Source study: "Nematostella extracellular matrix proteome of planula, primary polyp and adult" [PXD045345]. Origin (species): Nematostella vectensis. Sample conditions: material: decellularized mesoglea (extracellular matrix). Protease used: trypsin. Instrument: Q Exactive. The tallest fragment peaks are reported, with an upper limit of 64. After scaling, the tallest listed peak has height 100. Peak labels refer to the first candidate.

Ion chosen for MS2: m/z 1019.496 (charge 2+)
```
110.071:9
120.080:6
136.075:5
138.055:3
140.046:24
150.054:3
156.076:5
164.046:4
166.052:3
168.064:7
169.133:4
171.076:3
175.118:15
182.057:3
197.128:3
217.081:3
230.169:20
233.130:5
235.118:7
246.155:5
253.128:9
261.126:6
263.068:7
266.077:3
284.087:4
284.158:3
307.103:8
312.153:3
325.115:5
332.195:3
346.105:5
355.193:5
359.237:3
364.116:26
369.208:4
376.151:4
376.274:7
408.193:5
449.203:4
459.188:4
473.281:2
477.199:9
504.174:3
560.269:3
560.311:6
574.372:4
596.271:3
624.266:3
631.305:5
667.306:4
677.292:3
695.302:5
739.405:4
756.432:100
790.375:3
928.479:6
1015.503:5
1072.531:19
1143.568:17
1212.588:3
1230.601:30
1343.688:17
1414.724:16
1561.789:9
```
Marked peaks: 175.118 = y1+ +R, 246.155 = y2+ +A, 359.237 = y3+ +L, 473.281 = y4+ +N, 560.311 = y5+ +S, 756.432 = y7+ +PV, 928.479 = y9+ +GD, 1015.503 = y10+ +S, 1072.531 = y11+ +G, 1143.568 = y12+ +A, 1230.601 = y13+ +S, 1343.688 = y14+ +L, 1414.724 = y15+ +A, 1561.789 = y16+ +F, 217.081 = b2+ +TD, 364.116 = b3+ +M(ox), 477.199 = b4+ +L, 624.266 = b5+ +F, 695.302 = b6+ +A, 739.405 = y7-NH3+, 1212.588 = y13-H2O+, 346.105 = b3-H2O+, 459.188 = b4-H2O+, 560.269 = b5-CH4SO+, 631.305 = b6-CH4SO+, 677.292 = b6-H2O+, 790.375 = b7-H2O+, 449.203 = a4+, 596.271 = a5+, 667.306 = a6+, 169.133 = int(PV-CO), 197.128 = int(PV), 233.130 = int(M(ox)L-CO), 261.126 = int(M(ox)L), 263.068 = int(DM(ox)), 284.158 = int(PVS), 312.153 = int(DPV), 332.195 = int(LFA), 376.151 = int(DM(ox)L), 408.193 = int(M(ox)LF), 120.080 = Imm-F
First choice: TDM(ox)LFALSAGSGDPVSNLAR (99%)
Explained intensity: 73%
Bonds covered: 16 of 19
Protein match: VWFA domain-containing protein (NEMVEDRAFT_v1g207953, A7S7E3)